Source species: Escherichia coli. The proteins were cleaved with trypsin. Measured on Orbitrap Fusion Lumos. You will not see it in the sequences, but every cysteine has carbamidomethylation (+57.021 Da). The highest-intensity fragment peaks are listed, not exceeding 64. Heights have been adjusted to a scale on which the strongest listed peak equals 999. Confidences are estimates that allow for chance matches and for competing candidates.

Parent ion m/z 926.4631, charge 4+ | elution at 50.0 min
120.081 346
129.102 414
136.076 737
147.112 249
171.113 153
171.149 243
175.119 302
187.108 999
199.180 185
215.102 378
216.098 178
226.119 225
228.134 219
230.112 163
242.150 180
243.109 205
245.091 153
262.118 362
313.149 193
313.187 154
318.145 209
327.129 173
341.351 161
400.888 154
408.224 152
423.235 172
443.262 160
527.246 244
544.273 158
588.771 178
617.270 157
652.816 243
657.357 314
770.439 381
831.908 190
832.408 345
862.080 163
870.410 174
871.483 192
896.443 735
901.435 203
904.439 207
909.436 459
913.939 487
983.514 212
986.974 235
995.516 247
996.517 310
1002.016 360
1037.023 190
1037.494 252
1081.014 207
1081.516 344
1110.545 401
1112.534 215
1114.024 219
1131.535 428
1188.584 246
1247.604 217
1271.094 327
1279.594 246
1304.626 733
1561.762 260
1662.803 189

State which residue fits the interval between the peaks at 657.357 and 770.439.
Delta = 113.082; match: leucine or isoleucine (L/I) (residue mass 113.084).

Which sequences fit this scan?
1. DVSNKILTNQTNLTSTFYTGSIGHDVSTGVEFTR, 0.99

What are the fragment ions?
175.12 → y1
423.24 → y3
896.44 → y8
995.52 → y9
1110.55 → y10
1247.60 → y11
1304.63 → y12
652.82 → y12(2+)
1561.76 → y15
1662.80 → y16
831.91 → y16(2+)
986.97 → y18(2+)
1037.49 → y19(2+)
1081.01 → y20(2+)
1131.54 → y21(2+)
215.10 → b2
544.27 → b5
657.36 → b6
770.44 → b7
871.48 → b8
904.44 → y17-18(2+)
527.25 → b5-17
187.11 → a2
171.11 → int IG
216.10 → int TN
228.13 → int NL
230.11 → int QT
243.11 → int NQ
443.26 → int SNKI
120.08 → immonium F
136.08 → immonium Y
832.41 → y16(2+)+i
1081.52 → y20(2+)+i

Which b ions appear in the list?
b2, b5, b6, b7 and b8.

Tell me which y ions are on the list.
y1, y3, y8, y9, y10, y11, y12, y15, y16, y18, y19, y20 and y21.